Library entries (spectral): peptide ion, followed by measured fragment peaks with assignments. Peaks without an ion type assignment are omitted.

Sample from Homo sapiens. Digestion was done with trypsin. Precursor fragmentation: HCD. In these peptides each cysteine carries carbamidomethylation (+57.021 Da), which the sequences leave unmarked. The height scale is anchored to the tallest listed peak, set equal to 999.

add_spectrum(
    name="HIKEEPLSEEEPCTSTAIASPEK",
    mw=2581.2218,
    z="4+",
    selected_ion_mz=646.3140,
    mz_values=np.array([129.102,130.086,147.113,223.155,251.151,256.165,373.208,424.235,460.239,531.280,532.275,596.794,623.279,637.327,644.362,661.317,715.398,903.478,1321.629]),
    intensity_values=np.array([399,177,360,184,316,277,735,211,426,400,270,255,202,204,330,999,399,258,210]),
    label=["y1-H2O+","y1-NH3+","y1+","a2+","b2+","int. AIA","y3+","b7++","y4+","y5+","b9++","b10++","b16+++","b5+","y6+","b11++","y7+","y9+","b11+"]
)
Certainty: confident, 99%

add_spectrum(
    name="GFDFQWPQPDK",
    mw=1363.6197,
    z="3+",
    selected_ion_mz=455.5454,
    mz_values=np.array([101.071,120.081,129.102,130.086,147.112,159.091,177.102,205.097,213.085,226.118,235.107,262.139,263.101,276.132,292.655,320.123,359.191,391.157,412.194,439.198,467.190,470.223,584.302,770.381]),
    intensity_values=np.array([99,999,151,98,239,594,618,130,82,170,307,94,139,98,161,180,605,71,26,26,30,71,256,85]),
    label=["immonium Q","immonium F","y1-H2O+","y1-NH3+","y1+","immonium W","a2+","b2+","int. PD","int. PQ","int. FD-CO","y2+","int. FD","int. FQ","y5++","b3+","y3+","int. DFQ","int. QWP","a4+","b4+","y4-NH3+","y5+","y6+"]
)
Certainty: confident, 99%